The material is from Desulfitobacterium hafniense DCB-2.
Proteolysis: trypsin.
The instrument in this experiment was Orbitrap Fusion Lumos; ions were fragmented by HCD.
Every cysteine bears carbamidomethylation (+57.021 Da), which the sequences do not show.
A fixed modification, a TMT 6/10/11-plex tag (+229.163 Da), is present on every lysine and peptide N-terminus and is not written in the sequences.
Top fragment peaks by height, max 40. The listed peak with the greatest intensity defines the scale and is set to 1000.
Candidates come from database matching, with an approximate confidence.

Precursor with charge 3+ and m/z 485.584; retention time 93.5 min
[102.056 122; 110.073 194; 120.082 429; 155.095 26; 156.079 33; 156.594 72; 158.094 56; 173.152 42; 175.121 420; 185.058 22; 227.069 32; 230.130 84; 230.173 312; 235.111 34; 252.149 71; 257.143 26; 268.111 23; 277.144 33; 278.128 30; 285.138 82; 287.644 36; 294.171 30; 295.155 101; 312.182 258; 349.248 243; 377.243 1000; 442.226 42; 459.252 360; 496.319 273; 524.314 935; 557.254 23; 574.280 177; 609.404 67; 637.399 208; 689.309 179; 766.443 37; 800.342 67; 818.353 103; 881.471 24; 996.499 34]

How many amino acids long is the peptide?
9 amino acid residues.

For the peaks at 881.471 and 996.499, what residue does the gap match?
Difference 115.028, in line with aspartate (D) (residue mass 115.027).

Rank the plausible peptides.
FFLEDDFHR - 0.99

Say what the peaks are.
b1 = 377.243; b2 = 524.314; immonium F = 120.082; y1 = 175.121; y3 = 459.252; whole tag = 230.173; a2 = 496.319; y2 = 312.182; a1 = 349.248; b3 = 637.399; immonium H = 110.073; y5 = 689.309; y4 = 574.280; immonium E = 102.056; y6 = 818.353; y2-NH3 = 295.155; y3(2+) = 230.130; internal-FH = 285.138; y2(2+) = 156.594; a3 = 609.404; y6-H2O = 800.342; y1-NH3 = 158.094; y3-NH3 = 442.226; b4 = 766.443; y4(2+) = 287.644; b6 = 996.499; y2-H2O = 294.171; internal-FH-CO = 257.143; b5 = 881.471; y4-NH3 = 557.254

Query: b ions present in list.
b1, b2, b3, b4, b5 and b6.

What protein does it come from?
Transcriptional regulator, MerR family (Dhaf_1962, B8FR87), residues 216 to 224.